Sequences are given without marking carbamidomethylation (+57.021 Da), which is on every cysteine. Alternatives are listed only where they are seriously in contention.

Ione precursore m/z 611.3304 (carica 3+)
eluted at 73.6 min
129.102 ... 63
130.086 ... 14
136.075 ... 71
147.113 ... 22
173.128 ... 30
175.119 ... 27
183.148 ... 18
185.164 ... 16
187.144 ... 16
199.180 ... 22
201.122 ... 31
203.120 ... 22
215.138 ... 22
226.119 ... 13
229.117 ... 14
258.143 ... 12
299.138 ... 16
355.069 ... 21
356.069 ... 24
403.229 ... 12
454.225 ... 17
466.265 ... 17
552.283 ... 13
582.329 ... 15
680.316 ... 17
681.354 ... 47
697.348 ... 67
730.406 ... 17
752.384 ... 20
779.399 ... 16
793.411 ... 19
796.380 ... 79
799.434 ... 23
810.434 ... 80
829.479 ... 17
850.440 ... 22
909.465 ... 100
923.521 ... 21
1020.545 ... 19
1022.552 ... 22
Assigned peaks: {"147.113": "y1", "466.265": "y4", "681.354": "y6", "796.380": "y7", "909.465": "y8", "1022.552": "y9", "229.117": "b2", "697.348": "b6", "810.434": "b7", "923.521": "b8", "129.102": "y1-H2O", "130.086": "y1-NH3", "680.316": "b6-NH3", "793.411": "b7-NH3", "201.122": "a2", "136.075": "immonium Y"}
Best candidate: DLKPENLLLDSQGYVK (prob. 99%)
Modified residues: none | Elemental formula: C82H134N20O27 | Error: -1.8 ppm | Explained intensity: 60% | Backbone bonds with an ion: 8 of 15
Probably co-isolated: SLGLANLTFER/2 at m/z 610.84, with y1 175.119, b3 258.143, y6 779.399, y7 850.440, y9 1020.545

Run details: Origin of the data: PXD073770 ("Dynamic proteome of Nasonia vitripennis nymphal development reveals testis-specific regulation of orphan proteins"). The sample analysed here came from Nasonia vitripennis. The digestion used trypsin. Which instrument? Q Exactive HF.